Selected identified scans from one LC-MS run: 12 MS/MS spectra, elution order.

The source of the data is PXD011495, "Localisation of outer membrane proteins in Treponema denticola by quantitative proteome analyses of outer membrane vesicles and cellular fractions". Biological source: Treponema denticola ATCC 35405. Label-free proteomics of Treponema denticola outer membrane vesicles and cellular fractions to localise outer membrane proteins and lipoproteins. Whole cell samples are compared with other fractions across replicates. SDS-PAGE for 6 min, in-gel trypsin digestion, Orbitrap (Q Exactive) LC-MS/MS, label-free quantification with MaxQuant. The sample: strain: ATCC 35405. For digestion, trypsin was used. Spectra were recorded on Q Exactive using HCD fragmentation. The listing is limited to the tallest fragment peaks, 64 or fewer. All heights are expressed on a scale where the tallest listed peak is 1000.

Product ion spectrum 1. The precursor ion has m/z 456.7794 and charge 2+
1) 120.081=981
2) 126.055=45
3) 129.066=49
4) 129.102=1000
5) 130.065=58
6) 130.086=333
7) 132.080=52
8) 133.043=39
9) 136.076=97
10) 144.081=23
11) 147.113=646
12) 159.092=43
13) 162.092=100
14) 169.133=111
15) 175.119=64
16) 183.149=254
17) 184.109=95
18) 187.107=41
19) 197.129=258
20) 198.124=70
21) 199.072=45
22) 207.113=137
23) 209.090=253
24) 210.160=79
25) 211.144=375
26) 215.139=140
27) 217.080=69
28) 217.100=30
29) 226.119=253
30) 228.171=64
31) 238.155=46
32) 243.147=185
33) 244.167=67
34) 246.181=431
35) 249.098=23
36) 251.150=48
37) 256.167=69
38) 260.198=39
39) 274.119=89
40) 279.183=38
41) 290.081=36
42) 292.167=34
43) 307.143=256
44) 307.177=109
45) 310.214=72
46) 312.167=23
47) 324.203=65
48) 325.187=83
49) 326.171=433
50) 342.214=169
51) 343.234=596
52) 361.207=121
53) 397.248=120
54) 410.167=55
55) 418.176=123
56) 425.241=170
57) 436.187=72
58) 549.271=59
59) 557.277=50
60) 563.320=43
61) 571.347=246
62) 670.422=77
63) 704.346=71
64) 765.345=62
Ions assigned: 129.102 y1-H2O; 130.086 y1-NH3; 147.113 y1; 226.119 b2-NH3; 228.171 y2-H2O; 243.147 b2; 246.181 y2; 310.214 VPI internal; 324.203 b3-H2O; 325.187 b3-NH3; 326.171 PID internal; 342.214 b3; 361.207 y3; 425.241 VPID internal; 571.347 y5
Peptide: NKVPIDVK
Confidence in the match: 99%
Mass error: +0.3 ppm | Order taken from the database: N1-K2, P4-I5

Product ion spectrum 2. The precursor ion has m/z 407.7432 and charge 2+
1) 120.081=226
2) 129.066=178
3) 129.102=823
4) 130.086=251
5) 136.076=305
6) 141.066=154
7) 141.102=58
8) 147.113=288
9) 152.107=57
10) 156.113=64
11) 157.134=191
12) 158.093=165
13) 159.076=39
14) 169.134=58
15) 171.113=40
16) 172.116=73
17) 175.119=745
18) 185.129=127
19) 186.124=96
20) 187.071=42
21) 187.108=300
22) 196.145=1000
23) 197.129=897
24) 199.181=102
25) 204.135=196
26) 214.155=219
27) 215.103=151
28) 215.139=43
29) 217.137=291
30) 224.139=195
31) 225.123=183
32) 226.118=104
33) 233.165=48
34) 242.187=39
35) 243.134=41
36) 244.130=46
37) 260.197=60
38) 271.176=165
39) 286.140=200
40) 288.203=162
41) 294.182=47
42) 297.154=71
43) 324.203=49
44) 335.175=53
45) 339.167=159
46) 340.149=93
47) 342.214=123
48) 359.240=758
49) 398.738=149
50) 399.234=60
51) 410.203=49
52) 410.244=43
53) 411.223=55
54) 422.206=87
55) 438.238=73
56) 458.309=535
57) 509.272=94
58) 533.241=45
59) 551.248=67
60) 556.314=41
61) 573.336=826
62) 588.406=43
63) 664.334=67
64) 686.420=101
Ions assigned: 157.134 AI-CO internal; 158.093 y1-NH3; 171.113 VA internal; 175.119 y1; 185.129 AI internal; 187.108 DV-CO internal; 214.155 a2; 215.103 DV internal; 224.139 b2-H2O; 225.123 b2-NH3; 271.176 y2-NH3; 286.140 DVA internal; 288.203 y2; 339.167 b3-H2O; 340.149 b3-NH3; 342.214 y3-NH3; 359.240 y3; 398.738 parent-H2O++; 399.234 parent-NH3++; 438.238 b4-H2O; 458.309 y4; 509.272 b5-H2O; 556.314 y5-NH3; 573.336 y5; 686.420 y6
Peptide: QLDVAIR
Confidence in the match: 99%
Mass error: +1.2 ppm | Order taken from the database: none
Probably co-isolated: QLADKLESMGK/3 at m/z 407.22, with 147.113 y1; 204.135 y2; 335.175 y3; 422.206 y4; 551.248 y5; 664.334 y6

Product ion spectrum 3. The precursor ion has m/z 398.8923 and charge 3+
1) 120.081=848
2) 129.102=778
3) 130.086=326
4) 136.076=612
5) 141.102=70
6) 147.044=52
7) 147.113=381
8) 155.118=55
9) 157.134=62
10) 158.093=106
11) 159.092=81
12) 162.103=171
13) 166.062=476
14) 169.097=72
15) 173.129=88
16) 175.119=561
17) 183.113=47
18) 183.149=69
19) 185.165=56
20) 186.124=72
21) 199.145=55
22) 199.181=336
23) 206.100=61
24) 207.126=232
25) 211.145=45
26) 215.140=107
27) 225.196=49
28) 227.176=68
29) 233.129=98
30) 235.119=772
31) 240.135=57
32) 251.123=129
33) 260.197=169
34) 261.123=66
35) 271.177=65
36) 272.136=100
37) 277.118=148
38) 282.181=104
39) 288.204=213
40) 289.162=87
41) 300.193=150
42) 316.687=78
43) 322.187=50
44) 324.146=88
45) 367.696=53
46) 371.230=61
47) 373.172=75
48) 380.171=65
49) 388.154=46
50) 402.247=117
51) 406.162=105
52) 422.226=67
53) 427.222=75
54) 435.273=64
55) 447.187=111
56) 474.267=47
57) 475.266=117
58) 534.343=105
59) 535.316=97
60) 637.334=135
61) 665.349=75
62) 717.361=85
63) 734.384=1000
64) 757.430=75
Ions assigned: 136.076 immonium Y; 158.093 y1-NH3; 175.119 y1; 199.181 a2; 227.176 b2; 271.177 y2-NH3; 288.204 y2; 367.696 y6++; 427.222 y7-H2O++; 447.187 PYGE internal; 474.267 y4; 637.334 y5; 717.361 y6-NH3; 734.384 y6
Peptide: ILPHPYGEIR
Confidence in the match: 99%
Mass error: -0.5 ppm | Order taken from the database: P3-H4, G7-E8

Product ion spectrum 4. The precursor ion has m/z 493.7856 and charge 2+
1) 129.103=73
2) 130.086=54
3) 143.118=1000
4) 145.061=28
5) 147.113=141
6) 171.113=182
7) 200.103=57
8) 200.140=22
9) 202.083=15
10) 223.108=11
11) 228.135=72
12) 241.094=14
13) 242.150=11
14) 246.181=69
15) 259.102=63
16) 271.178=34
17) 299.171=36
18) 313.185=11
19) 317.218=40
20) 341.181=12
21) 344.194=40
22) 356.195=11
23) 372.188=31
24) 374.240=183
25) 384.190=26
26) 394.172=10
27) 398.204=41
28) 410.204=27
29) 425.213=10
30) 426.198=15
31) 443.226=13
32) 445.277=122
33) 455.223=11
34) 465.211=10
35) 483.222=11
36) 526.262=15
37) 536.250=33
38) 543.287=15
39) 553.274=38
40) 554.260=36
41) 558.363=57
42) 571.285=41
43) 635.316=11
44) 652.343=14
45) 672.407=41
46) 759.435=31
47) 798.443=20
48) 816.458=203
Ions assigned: 129.103 y1-H2O; 130.086 y1-NH3; 143.118 a2; 145.061 GS internal; 147.113 y1; 171.113 b2; 200.103 AGA internal; 200.140 a3; 202.083 SN internal; 228.135 b3; 241.094 GSN-H2O internal; 242.150 LAG internal; 246.181 y2; 259.102 GSN internal; 299.171 NLA internal; 313.185 LAGA internal; 317.218 y3; 356.195 NLAG internal; 372.188 IGSN internal; 374.240 y4; 445.277 y5; 558.363 y6; 652.343 b8-H2O; 672.407 y7; 759.435 y8; 798.443 y9-H2O; 816.458 y9
Peptide: GIGSNLAGAVK
Confidence in the match: 99%
Mass error: +1.0 ppm | Order taken from the database: G1-I2

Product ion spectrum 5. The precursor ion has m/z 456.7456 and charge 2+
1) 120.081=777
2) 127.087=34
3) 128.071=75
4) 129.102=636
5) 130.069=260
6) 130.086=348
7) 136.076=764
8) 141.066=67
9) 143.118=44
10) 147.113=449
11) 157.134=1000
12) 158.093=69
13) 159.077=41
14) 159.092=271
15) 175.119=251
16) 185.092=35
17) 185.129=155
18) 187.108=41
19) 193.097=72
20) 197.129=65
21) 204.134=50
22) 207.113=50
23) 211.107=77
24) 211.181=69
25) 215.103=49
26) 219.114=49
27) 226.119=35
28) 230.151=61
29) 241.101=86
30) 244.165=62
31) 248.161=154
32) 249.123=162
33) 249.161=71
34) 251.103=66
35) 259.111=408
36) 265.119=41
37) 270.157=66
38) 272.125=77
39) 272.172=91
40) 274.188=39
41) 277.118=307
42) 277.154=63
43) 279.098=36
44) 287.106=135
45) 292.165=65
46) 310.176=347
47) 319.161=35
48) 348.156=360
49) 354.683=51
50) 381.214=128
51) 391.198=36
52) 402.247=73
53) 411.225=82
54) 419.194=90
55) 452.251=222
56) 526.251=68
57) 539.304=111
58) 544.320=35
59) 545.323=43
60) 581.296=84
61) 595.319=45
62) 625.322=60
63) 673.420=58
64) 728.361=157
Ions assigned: 120.081 immonium F; 129.102 y1-H2O; 130.086 y1-NH3; 136.076 immonium Y; 147.113 y1; 157.134 a2; 185.129 b2; 249.123 FE-CO internal; 272.125 EAA internal; 277.118 FE internal; 292.165 y2-H2O; 310.176 y2; 348.156 FEA internal; 381.214 y3; 419.194 FEAA internal; 452.251 y4; 581.296 y5; 728.361 y6
Peptide: AIFEAAYK
Confidence in the match: 99%
Mass error: +1.5 ppm | Order taken from the database: A1-I2

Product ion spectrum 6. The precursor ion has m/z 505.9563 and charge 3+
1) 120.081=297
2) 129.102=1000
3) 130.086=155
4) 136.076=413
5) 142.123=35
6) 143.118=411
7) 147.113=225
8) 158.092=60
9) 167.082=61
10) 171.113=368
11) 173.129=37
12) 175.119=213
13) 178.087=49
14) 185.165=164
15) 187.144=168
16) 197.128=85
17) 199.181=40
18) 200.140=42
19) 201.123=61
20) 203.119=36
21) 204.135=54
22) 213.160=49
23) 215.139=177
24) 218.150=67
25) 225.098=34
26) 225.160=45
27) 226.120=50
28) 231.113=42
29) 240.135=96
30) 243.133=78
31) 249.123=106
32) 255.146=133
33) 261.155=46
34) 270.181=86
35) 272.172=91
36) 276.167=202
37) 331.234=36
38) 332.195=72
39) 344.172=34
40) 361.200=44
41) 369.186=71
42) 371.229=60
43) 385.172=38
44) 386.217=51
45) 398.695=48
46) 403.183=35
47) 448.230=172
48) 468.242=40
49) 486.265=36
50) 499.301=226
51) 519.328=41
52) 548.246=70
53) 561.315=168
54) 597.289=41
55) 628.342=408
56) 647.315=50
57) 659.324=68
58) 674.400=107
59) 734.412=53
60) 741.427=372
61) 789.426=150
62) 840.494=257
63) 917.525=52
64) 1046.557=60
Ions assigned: 158.092 y1-NH3; 175.119 y1; 344.172 y2-NH3; 361.200 y2; 386.217 y6-H2O++; 448.230 y3; 561.315 y4; 674.400 y5; 789.426 y6; 917.525 y7; 1046.557 y8
Peptide: VKEIEKDIISWR
Confidence in the match: 90%
Mass error: +0.9 ppm | Order taken from the database: V1-I4
Probably co-isolated: AVVIEINPR/2 at m/z 505.80, with 171.113 b2; 270.181 b3; 272.172 y2; 499.301 y4; 628.342 y5; 741.427 y6; 840.494 y7

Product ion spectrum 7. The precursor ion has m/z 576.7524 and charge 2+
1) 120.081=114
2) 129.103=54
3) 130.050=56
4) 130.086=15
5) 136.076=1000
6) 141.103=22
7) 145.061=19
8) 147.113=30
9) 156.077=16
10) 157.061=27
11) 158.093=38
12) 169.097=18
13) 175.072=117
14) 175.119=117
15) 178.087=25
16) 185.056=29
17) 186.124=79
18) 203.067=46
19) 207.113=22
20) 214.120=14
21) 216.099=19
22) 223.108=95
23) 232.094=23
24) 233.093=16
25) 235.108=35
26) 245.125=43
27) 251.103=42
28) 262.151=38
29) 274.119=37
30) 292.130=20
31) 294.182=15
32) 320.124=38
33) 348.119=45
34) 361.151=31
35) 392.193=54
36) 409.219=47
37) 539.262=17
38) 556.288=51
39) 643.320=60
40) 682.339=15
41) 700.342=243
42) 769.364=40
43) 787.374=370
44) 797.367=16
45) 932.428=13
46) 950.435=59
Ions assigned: 120.081 immonium F; 136.076 immonium Y; 145.061 SG internal; 158.093 y1-NH3; 175.072 a2; 175.119 y1; 185.056 b2-H2O; 203.067 b2; 207.113 SF-CO internal; 223.108 SY-CO internal; 232.094 SGS internal; 233.093 SY-H2O internal; 235.108 SF internal; 245.125 y2-NH3; 251.103 SY internal; 262.151 y2; 274.119 GSF-H2O internal; 292.130 GSF internal; 348.119 b3-H2O; 392.193 y3-NH3; 409.219 y3; 539.262 y4-NH3; 556.288 y4; 643.320 y5; 700.342 y6; 769.364 y7-H2O; 787.374 y7; 932.428 y8-H2O; 950.435 y8
Peptide: DSYSGSFFSR
Confidence in the match: 99%
Mass error: +1.6 ppm | Order taken from the database: D1-S2

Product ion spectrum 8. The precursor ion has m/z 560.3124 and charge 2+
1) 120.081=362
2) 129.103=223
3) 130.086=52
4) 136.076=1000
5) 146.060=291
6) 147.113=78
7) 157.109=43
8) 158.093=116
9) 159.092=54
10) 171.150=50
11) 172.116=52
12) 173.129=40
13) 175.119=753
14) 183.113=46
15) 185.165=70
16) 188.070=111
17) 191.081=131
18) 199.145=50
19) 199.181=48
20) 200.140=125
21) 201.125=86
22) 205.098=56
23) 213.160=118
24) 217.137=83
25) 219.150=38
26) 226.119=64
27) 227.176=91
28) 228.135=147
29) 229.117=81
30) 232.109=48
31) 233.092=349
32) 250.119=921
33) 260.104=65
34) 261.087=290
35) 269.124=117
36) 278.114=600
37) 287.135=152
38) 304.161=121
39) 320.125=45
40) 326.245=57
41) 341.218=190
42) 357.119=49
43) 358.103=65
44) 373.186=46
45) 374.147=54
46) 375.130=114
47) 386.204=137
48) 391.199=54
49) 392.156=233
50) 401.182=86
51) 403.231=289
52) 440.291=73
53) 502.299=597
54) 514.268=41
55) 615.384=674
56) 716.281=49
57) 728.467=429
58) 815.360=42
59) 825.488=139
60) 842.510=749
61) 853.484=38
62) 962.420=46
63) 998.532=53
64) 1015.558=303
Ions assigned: 136.076 immonium Y; 157.109 y1-H2O; 158.093 y1-NH3; 171.150 VV-CO internal; 175.119 y1; 185.165 LV-CO internal; 199.145 VV internal; 199.181 LL-CO internal; 200.140 NL-CO internal; 201.125 VE-CO internal; 213.160 LV internal; 227.176 LL internal; 228.135 NL internal; 229.117 VE internal; 250.119 a2; 260.104 b2-H2O; 261.087 b2-NH3; 278.114 b2; 287.135 y2-NH3; 304.161 y2; 326.245 LLV internal; 341.218 NLL internal; 374.147 b3-H2O; 375.130 b3-NH3; 386.204 y3-NH3; 391.199 YNL internal; 392.156 b3; 403.231 y3; 440.291 NLLV internal; 502.299 y4; 615.384 y5; 728.467 y6; 825.488 y7-NH3; 842.510 y7
Peptide: NYNLLVVER
Confidence in the match: 99%
Mass error: +1.6 ppm | Order taken from the database: N1-Y2

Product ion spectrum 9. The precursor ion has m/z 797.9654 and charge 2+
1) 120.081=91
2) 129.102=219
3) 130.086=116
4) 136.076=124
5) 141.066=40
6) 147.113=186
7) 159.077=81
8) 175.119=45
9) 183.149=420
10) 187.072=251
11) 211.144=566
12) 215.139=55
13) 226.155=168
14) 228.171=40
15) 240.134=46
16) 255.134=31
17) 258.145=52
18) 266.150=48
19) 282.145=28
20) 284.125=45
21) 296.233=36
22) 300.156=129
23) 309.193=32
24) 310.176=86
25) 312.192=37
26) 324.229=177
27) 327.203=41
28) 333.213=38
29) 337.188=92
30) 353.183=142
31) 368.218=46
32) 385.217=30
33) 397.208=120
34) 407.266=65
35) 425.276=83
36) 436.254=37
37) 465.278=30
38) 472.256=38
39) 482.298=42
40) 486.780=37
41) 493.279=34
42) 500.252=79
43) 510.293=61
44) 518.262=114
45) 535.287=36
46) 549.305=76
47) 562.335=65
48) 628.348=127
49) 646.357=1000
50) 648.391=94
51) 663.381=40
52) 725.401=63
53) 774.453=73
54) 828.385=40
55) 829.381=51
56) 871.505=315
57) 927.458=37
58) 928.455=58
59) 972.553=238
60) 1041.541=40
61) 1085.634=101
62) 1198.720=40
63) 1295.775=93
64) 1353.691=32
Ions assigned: 129.102 y1-H2O; 130.086 y1-NH3; 136.076 immonium Y; 147.113 y1; 159.077 a2; 183.149 LP-CO internal; 187.072 b2; 211.144 LP internal; 215.139 IT internal; 226.155 PK internal; 240.134 PAA internal; 266.150 PPA internal; 282.145 b3-H2O; 300.156 b3; 309.193 TPK-H2O internal; 310.176 y2; 312.192 ITP internal; 324.229 LPL internal; 327.203 TPK internal; 337.188 PPAA internal; 397.208 b4; 425.276 PLIT internal; 436.254 y8++; 482.298 a5; 486.780 y9++; 500.252 PPAAY internal; 510.293 b5; 549.305 y5; 562.335 PKPPAA internal; 646.357 y6; 648.391 y12++; 774.453 y7; 871.505 y8; 972.553 y9; 1085.634 y10; 1198.720 y11; 1295.775 y12
Peptide: GELPLITPKPPAAYK
Confidence in the match: 99%
Mass error: +2.0 ppm | Order taken from the database: G1-E2, P11-A13

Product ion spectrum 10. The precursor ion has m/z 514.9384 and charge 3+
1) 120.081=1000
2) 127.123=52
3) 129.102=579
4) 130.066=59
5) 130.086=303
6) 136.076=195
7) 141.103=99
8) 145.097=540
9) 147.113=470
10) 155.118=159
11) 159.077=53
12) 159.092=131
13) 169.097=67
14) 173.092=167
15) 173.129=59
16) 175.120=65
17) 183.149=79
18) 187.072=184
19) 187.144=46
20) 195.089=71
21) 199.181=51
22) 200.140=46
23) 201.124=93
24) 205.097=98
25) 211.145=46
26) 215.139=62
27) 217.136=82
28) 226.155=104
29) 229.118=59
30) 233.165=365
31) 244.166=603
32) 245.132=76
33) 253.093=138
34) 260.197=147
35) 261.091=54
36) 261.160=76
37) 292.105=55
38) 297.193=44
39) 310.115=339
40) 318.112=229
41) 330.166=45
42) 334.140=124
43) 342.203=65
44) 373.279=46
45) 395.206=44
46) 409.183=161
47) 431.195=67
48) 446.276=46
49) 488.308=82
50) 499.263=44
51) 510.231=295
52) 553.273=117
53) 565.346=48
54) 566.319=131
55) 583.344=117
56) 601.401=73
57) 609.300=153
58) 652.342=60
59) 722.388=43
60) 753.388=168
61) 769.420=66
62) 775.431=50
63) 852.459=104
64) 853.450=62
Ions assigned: 120.081 immonium F; 129.102 y1-H2O; 130.086 y1-NH3; 147.113 y1; 226.155 y2-H2O; 233.165 a2; 244.166 y2; 261.160 b2; 310.115 GHD internal; 318.112 GEM internal; 334.140 FGE internal; 395.206 TVGH internal; 409.183 VGHD internal; 431.195 GEML internal; 553.273 y5; 652.342 y6; 753.388 y7; 852.459 y8
Peptide: LFGEMLVTVGHDPK
Confidence in the match: 99%
Mass error: +1.4 ppm | Order taken from the database: L1-F2, G3-L6, G10-D12

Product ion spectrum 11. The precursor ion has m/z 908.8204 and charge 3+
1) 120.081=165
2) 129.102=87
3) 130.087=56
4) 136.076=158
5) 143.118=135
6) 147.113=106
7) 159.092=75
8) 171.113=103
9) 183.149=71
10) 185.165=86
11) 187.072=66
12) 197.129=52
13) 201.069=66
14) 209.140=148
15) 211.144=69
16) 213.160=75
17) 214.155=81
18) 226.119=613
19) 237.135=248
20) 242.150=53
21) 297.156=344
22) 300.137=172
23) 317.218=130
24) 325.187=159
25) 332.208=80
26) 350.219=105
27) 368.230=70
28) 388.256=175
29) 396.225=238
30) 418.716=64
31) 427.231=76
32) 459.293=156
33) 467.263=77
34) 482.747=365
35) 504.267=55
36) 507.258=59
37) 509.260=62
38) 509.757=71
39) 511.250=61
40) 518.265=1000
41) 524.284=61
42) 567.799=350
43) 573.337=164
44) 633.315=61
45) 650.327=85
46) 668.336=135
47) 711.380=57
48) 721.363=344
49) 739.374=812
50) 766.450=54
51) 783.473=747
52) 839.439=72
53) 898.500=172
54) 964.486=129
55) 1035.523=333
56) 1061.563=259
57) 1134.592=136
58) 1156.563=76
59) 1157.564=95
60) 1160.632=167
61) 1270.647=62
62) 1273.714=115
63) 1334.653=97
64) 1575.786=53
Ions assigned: 129.102 y1-H2O; 130.087 y1-NH3; 136.076 immonium Y; 143.118 AV-CO internal; 147.113 y1; 171.113 AV internal; 183.149 PL-CO internal; 185.165 VI-CO internal; 209.140 a2; 211.144 PL internal; 213.160 VI internal; 226.119 PQ internal; 237.135 b2; 242.150 AGL internal; 297.156 APQ internal; 317.218 y3; 325.187 PLN internal; 332.208 b3-H2O; 350.219 b3; 388.256 y4; 396.225 PQAV internal; 418.716 b9++; 459.293 y5; 467.263 PLNAA internal; 482.747 b10++; 509.260 b11-H2O++; 509.757 b11-NH3++; 518.265 b11++; 524.284 b5; 567.799 b12++; 573.337 y6; 633.315 b13++; 650.327 b7-H2O; 668.336 b7; 711.380 a8; 721.363 b8-H2O; 739.374 b8; 766.450 y8-NH3; 783.473 y8; 898.500 y9; 964.486 b10; 1035.523 b11; 1061.563 y10; 1134.592 b12; 1160.632 y11; 1273.714 y12; 1334.653 b14-H2O
Peptide: HVISSGSAPQAVMSVLVYDPLNAAGLK
Confidence in the match: 99%
Mass error: +2.8 ppm | Order taken from the database: H1-V2, G6-S7, S14-V15, P20-L21, G25-L26

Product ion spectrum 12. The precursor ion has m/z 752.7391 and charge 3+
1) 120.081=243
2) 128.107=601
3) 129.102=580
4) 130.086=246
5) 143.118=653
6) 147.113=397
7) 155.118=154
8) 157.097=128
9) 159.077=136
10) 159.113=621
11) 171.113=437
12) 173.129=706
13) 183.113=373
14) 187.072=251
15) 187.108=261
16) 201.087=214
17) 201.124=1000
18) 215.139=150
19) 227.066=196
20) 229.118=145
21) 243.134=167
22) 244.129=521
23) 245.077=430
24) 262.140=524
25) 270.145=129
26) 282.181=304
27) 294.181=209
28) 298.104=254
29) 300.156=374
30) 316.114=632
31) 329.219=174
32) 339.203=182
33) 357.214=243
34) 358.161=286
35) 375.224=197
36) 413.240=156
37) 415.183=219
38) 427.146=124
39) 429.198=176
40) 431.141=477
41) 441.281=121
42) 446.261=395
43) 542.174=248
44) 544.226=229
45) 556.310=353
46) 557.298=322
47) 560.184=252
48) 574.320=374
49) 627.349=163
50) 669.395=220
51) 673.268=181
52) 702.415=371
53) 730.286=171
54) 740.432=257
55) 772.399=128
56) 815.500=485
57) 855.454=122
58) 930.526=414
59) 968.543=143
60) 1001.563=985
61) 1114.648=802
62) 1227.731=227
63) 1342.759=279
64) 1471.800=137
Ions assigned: 129.102 y1-H2O; 130.086 y1-NH3; 143.118 GL-CO internal; 147.113 y1; 157.097 VG internal; 159.077 DA-CO internal; 159.113 SV-CO internal; 171.113 GL internal; 173.129 a2; 183.113 b2-H2O; 187.072 DA internal; 187.108 SV internal; 201.087 AE internal; 201.124 b2; 215.139 LE-CO internal; 227.066 ED-H2O internal; 229.118 DI internal; 243.134 LE internal; 244.129 y2-H2O; 245.077 ED internal; 262.140 y2; 282.181 b3-H2O; 298.104 EDA-H2O internal; 300.156 GLE internal; 316.114 EDA internal; 329.219 a4; 339.203 b4-H2O; 357.214 b4; 358.161 LED internal; 375.224 y3; 413.240 DIIA internal; 415.183 GLED internal; 429.198 LEDA internal; 431.141 DAED internal; 441.281 LKQA internal; 446.261 y4; 556.310 y5-H2O; 557.298 y5-NH3; 574.320 y5; 702.415 y6; 815.500 y7; 930.526 y8; 1001.563 y9; 1114.648 y10; 1227.731 y11; 1342.759 y12; 1471.800 y13
Peptide: LSVGLEDAEDIIADLKQALDK
Confidence in the match: 99%
Mass error: +2.6 ppm | Order taken from the database: L1-S2, V3-G4, L5-A8